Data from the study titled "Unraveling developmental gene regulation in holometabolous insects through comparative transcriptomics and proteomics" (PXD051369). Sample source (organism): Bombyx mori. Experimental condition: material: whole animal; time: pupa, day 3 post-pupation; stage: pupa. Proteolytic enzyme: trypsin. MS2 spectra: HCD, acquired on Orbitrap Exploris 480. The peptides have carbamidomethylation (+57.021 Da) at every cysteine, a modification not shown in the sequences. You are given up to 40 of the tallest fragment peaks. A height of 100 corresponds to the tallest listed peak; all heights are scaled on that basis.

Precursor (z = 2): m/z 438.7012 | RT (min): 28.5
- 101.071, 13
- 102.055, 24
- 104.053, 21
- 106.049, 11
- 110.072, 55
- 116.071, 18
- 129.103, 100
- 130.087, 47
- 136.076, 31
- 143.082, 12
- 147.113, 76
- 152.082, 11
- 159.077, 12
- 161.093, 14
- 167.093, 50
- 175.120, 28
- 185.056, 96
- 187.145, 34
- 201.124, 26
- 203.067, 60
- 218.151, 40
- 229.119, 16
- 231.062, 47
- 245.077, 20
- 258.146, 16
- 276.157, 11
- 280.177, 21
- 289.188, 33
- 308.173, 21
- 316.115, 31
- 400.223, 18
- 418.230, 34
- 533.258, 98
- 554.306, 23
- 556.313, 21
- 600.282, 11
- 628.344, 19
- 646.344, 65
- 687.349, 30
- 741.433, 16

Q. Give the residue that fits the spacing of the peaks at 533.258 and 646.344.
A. The spacing of 113.086 matches leucine or isoleucine (L/I), whose residue mass is 113.084.

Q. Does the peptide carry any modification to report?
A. No.

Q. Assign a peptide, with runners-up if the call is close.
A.
1) DDLDEAAK (near certain, 99%)

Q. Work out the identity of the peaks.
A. 102.055: Imm-E, 129.103: y1-18, 130.087: y1-17, 143.082: AA internal, 147.113: y1, 201.124: y2-17, 203.067: a2, 218.151: y2, 229.119: DL internal, 231.062: b2, 245.077: DE internal, 289.188: y3, 316.115: DEA internal, 400.223: y4-18, 418.230: y4, 533.258: y5, 646.344: y6